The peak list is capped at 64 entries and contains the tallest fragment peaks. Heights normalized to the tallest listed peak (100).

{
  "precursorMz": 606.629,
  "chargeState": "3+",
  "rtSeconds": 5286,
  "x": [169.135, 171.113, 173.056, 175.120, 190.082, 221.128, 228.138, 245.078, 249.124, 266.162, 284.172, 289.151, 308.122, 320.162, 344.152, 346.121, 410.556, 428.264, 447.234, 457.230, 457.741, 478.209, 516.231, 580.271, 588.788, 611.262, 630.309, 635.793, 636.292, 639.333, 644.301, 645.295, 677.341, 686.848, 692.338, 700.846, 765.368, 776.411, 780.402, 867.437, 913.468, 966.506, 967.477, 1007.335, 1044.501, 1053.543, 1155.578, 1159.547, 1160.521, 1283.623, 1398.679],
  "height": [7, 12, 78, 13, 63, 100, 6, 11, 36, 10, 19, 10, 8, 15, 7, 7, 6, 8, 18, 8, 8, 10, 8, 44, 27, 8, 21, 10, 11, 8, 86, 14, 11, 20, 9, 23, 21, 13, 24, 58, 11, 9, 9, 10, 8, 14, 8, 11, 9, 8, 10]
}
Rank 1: KAYWQVHMDQLEVGN [fairly high, 90%]
Modifications: none
Chemical formula: C81H120N22O24S
Calculated monoisotopic mass: 1816.8567 Da
Intensity explained: 43%
Backbone bonds with an ion: 9 of 14
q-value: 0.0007
Order not fixed by the main ion series: K1-Q5, G14-N15
Peak identities:
173.056: y2-NH3
190.082: y2
289.151: y3
457.230: b7++
478.209: internal YWQ
580.271: b9++
635.793: b10-NH3++
636.292: b10-NH3++ isotope
644.301: b10++
677.341: b5
692.338: b11-NH3++
700.846: b11++
765.368: b12++
776.411: b6
913.468: b7
1044.501: b8
1159.547: b9

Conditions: Species sampled: Mus musculus. Proteins were digested with trypsin. The instrument in this experiment was Orbitrap Exploris 480; ions were fragmented by HCD.